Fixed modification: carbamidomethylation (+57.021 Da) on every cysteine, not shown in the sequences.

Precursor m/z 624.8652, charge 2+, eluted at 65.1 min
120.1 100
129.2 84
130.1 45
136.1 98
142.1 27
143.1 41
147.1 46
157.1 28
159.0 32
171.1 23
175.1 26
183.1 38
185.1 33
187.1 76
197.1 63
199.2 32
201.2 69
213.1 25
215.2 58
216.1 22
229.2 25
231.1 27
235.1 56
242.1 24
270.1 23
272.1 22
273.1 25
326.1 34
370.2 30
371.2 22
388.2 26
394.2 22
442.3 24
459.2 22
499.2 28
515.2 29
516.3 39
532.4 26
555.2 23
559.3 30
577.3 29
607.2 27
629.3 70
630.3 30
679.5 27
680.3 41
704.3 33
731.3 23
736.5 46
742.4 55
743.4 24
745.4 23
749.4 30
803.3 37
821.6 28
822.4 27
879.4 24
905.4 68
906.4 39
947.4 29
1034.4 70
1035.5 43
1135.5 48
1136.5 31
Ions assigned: 147.1 y1 +K | 388.2 y3 +QL | 516.3 y4 +Q | 629.3 y5 +L | 742.4 y6 +L | 905.4 y7 +Y | 1034.4 y8 +E | 1135.5 y9 +T | 215.2 b2 +IT | 242.1 y2-H2O | 370.2 y3-H2O | 499.2 y4-NH3 | 326.1 b3-H2O | 187.1 a2 | 136.1 Imm-Y | 630.3 y5 13C | 743.4 y6 13C | 906.4 y7 13C | 1035.5 y8 13C | 1136.5 y9 13C
Shortlist: {"ITEYLLQQLK": "99%"}
Formula: C58H97N13O17; Precursor error: +2.6 ppm; Share of listed intensity explained: 39%; From protein: 26S proteasome non-ATPase regulatory subunit 1 (A0A913WWI9); Protein positions: 470-479; Protein's organism: Exaiptasia diaphana

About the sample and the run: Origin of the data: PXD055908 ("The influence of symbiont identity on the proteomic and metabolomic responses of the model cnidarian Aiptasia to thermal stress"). Sample: Exaiptasia diaphana. Sample details: material: host tissue fraction (symbionts removed). Cleavage enzyme: trypsin. Spectra were recorded on Orbitrap Fusion Lumos using HCD fragmentation. Fragment m/z values are accurate only to about 0.5.